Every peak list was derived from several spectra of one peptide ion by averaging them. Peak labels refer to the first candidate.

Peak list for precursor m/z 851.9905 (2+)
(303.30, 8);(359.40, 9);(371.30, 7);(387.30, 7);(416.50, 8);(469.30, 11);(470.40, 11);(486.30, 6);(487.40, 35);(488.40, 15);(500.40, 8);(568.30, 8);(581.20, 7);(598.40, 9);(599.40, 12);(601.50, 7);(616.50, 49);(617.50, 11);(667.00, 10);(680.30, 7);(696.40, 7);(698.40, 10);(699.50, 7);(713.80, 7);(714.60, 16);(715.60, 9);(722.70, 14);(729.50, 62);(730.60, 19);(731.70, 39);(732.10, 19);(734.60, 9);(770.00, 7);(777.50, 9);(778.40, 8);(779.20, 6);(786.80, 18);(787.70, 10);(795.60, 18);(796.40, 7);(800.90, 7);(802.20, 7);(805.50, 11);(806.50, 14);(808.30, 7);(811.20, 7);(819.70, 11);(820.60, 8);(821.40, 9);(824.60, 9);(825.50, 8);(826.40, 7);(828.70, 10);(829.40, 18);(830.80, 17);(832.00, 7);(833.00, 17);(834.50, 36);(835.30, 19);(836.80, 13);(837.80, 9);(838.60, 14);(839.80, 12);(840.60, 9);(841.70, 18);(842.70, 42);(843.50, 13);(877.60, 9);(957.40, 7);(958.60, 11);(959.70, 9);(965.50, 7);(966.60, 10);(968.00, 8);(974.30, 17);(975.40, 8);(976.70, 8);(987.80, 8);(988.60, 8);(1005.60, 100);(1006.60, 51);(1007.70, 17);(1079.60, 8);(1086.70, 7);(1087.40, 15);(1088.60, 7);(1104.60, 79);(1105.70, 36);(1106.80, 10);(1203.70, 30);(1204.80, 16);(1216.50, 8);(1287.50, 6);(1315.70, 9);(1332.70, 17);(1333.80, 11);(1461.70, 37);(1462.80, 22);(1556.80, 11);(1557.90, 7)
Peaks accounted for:
- y2, 303.30
- y3, 416.50
- y4, 487.40
- y5, 616.50
- y6, 729.50
- y8, 1005.60
- y9, 1104.60
- y10, 1203.70
- y11, 1332.70
- y11++, 667.00
- y12, 1461.70
- y12++, 731.70
- y13++, 795.60
- b3, 371.30
- b4, 500.40
- b6, 698.40
- b8, 974.30
- b9, 1087.40
- b10, 1216.50
- b11, 1287.50
- b13, 1556.80
- y4-H2O, 469.30
- y5-H2O, 598.40
- y7-H2O, 824.60
- y8-NH3, 988.60
- y9-H2O, 1086.70
- y11-NH3, 1315.70
- b5-H2O, 581.20
- b6-H2O, 680.30
- b8-NH3, 957.40
- b5 or y5-NH3, 599.40
- y4 13C, 488.40
- y5 13C, 617.50
- y6 13C, 730.60
- b8 13C, 975.40
- y8 13C, 1006.60
- b9 13C, 1088.60
- y9 13C, 1105.70
- y10 13C, 1204.80
- y11 13C, 1333.80
- y12 13C, 1462.80
- b13 13C, 1557.90
Best match: IQEEVVYLLEALRK (0.99)
Share of listed intensity explained: 57%
Organism: Rattus norvegicus

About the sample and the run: This sample is of Rattus norvegicus origin. Fragmented using CID. Fragment m/z values are accurate only to about 0.5.